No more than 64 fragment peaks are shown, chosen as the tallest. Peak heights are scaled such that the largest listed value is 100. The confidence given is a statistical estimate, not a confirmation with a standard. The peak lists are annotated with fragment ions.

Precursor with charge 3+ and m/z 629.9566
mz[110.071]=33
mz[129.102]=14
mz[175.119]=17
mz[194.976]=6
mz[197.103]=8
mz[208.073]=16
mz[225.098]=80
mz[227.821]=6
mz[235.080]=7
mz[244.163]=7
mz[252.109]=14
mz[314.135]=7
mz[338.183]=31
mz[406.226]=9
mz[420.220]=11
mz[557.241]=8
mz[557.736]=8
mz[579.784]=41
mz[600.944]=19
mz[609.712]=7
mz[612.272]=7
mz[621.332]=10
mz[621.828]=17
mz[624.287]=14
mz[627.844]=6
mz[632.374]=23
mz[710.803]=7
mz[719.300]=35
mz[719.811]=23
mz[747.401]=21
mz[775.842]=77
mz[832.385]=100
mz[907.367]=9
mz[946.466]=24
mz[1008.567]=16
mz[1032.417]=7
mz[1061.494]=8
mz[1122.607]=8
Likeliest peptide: none found

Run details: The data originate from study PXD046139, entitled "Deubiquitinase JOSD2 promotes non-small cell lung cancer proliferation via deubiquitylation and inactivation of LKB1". In terms of species, the sample is from Homo sapiens. Protein cleavage by trypsin. Spectra from Q Exactive Plus, fragmentation method HCD.